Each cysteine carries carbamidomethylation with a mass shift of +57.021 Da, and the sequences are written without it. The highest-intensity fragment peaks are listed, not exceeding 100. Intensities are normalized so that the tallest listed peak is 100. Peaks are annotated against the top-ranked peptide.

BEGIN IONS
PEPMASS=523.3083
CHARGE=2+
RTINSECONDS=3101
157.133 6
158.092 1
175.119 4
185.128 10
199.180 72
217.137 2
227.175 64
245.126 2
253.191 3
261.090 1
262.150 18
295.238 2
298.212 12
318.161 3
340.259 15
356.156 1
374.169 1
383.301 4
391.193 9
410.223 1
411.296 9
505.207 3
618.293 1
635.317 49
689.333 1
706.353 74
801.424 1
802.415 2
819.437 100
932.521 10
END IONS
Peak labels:
157.133,internal-LA-28
158.092,y1-17
175.119,y1
185.128,internal-LA
199.180,a2
227.175,b2
245.126,y2-17
261.090,internal-ME
262.150,y2
298.212,internal-LLA
318.161,y5^2
340.259,b3
374.169,y3-17
383.301,a4
391.193,y3
410.223,y7^2
411.296,b4
505.207,y4-17
618.293,y5-17
635.317,y5
689.333,y6-17
706.353,y6
801.424,y7-18
802.415,y7-17
819.437,y7
932.521,y8
Ranking:
1) LLLALMESR - 50%
2) LLLAIMESR - 50%
Leucine and isoleucine cannot be told apart here.

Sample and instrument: Sample origin: Homo sapiens. Enzyme used for proteolysis: trypsin. The fragmentation method was HCD.